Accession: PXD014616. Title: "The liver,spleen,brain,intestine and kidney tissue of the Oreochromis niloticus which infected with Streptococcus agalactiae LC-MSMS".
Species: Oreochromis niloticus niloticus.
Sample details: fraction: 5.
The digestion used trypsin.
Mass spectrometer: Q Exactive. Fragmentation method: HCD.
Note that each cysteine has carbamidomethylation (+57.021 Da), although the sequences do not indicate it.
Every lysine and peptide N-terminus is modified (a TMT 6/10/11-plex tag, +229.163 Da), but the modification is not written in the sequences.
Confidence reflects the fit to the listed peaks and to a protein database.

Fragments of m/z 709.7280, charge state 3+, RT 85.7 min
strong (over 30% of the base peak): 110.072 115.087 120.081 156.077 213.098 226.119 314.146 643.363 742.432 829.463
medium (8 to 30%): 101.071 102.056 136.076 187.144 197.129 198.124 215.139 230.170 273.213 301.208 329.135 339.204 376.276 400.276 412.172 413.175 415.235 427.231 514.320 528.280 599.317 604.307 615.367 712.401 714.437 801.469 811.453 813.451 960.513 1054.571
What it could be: {"AVNEVSPQLFTIATLTGH": "99%"}
Modified residues: only the fixed ones; Mass error: +2.2 ppm; Share of listed intensity explained: 88%; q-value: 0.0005; Protein match: Zgc:152830 (zgc:152830, I3KAK5); Species: Oreochromis niloticus; Precursor neutral mass: 2126.162 Da; Specificity: one end was not made by the enzyme
Explained peaks: Imm-Q = 101.071; Imm-E = 102.056; Imm-H = 110.072; Imm-F = 120.081; y1 = 156.077; int. TI-CO = 187.144; int. TI-H2O = 197.129; int. PQ-CO = 198.124; y2 = 213.098; int. TI = 215.139; int. PQ = 226.119; whole tag = 230.170; a1 = 273.213; b1 = 301.208; y3 = 314.146; int. PQL = 339.204; b2 = 400.276; y4 = 427.231; b3 = 514.320; y5 = 528.280; y6 = 599.317; a4 = 615.367; b4 = 643.363; y7 = 712.401; a5 = 714.437; b5 = 742.432; a6 = 801.469; b6-H2O = 811.453; y8 = 813.451; b6 = 829.463; y9 = 960.513; b8 = 1054.571